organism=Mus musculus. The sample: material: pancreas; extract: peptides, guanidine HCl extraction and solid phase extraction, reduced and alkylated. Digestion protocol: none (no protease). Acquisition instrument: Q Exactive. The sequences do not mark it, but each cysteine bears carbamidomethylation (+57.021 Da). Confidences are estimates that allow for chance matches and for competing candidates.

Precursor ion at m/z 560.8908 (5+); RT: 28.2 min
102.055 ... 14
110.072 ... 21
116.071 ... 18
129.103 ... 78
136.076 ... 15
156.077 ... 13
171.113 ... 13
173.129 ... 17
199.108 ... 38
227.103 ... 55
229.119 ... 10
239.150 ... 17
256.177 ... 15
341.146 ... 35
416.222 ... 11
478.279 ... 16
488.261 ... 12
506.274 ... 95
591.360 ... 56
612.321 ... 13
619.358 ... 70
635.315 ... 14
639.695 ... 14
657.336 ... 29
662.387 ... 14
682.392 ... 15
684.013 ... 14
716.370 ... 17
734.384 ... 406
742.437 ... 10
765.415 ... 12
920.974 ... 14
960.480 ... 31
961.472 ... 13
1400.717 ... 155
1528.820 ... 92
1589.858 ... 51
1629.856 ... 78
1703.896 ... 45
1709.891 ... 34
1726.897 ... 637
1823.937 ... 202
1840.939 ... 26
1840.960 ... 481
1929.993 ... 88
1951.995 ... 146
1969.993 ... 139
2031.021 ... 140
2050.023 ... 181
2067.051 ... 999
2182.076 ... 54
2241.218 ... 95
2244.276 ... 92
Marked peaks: 156.077 -> y1 +H, 1528.820 -> y13, 1629.856 -> y14 +T, 1726.897 -> y15 +P, 1840.960 -> y16 +N, 920.974 -> y16++, 1969.993 -> y17 +E, 2067.051 -> y18 +P, 2182.076 -> y19 +D, 256.177 -> b2 +VR, 506.274 -> b4 +YS, 619.358 -> b5 +L, 734.384 -> b6 +D, 416.222 -> b7++ +P, 960.480 -> b8 +E, 1400.717 -> b12, 1709.891 -> y15-NH3, 1823.937 -> y16-NH3, 1951.995 -> y17-H2O, 2050.023 -> y18-NH3, 239.150 -> b2-NH3, 488.261 -> b4-H2O, 716.370 -> b6-H2O, 478.279 -> a4, 591.360 -> a5, 171.113 -> int. PT-CO, 199.108 -> int. PT, 227.103 -> int. PE, 229.119 -> int. LD, 341.146 -> int. PEN, 102.055 -> E immonium, 110.072 -> H immonium, 136.076 -> Y immonium
Top candidate: VRYSLDPENPTKSCKSRGSNLRVH
Confidence: firm, 99%
PTMs: only the fixed ones; Share of listed intensity explained: 84%; Backbone bonds with an ion: 11 of 23; Protein: Large ribosomal subunit protein uL22 (Rpl17, Q9CPR4); Protein's organism: Mus musculus; Observed mass: 2799.418 Da; Stretches of unproven order: V1-R2, Y3-S4, S13-V23